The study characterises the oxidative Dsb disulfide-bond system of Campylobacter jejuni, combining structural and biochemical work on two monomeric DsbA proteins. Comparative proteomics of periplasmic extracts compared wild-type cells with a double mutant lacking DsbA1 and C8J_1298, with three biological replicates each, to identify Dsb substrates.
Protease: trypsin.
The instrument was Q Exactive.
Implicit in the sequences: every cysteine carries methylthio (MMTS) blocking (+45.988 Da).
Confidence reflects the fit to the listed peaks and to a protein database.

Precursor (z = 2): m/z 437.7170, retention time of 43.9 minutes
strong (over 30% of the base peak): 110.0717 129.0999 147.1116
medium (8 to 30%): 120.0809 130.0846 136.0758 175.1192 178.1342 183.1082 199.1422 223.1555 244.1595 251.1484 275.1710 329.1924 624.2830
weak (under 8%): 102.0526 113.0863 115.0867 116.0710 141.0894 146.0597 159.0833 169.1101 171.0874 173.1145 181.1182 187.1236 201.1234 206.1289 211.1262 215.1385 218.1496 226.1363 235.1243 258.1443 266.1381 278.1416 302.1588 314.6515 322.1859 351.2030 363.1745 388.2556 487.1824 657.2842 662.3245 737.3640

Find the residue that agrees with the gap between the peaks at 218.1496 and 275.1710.
The residue matching the gap of 57.0214 is glycine (G), residue mass 57.0215.

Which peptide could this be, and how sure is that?
HLCSLGAK [very high]

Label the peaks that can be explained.
imm. H = 110.0717 | y1-NH3 = 130.0846 | y1 = 147.1116 | y2-NH3 = 201.1234 | y2 = 218.1496 | a2 = 223.1555 | b2 = 251.1484 | y3-NH3 = 258.1443 | y3 = 275.1710 | y4 = 388.2556 | b4 = 487.1824 | y6 = 624.2830 | b6 = 657.2842 | y7 = 737.3640

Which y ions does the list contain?
y1, y2, y3, y4, y6 and y7.